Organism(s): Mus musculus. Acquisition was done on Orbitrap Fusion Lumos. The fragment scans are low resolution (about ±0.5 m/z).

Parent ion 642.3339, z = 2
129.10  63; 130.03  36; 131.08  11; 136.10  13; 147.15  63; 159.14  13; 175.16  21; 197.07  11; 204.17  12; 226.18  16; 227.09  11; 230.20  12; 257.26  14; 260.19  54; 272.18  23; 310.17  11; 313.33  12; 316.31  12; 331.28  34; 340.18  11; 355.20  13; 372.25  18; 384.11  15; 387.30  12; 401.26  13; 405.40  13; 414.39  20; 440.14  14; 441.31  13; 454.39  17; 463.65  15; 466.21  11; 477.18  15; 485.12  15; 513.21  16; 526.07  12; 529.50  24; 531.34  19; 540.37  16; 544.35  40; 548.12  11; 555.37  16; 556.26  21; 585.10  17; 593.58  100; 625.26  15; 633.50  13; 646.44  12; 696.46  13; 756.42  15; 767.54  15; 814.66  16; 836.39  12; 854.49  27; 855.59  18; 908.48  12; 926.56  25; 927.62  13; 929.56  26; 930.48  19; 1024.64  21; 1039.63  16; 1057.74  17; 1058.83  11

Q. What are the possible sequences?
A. KKDS(+79.97)VDTVAIK (confidence 98%)

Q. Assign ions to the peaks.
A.
- 129.10: y1-18
- 147.15: y1
- 257.26: b2
- 260.19: y2
- 313.33: y3-18
- 331.28: y3
- 355.20: b3-17
- 372.25: b3
- 531.34: y5
- 540.37: b5-98
- 593.58: p-98(2+)
- 633.50: p-18(2+)
- 646.44: y6
- 756.42: b7-98
- 836.39: b7-18
- 854.49: b7
- 855.59: b7 isotope
- 926.56: b9-98
- 927.62: b9-98 isotope
- 929.56: y9-98
- 930.48: y9-98 isotope
- 1024.64: b9
- 1039.63: b10-98

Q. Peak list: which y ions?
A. y1, y2, y3, y5 and y6.

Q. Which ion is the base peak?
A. That peak, m/z 593.58, is p-98(2+): the whole peptide after loss of phosphoric acid.

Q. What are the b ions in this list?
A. b2, b3, b7 and b9.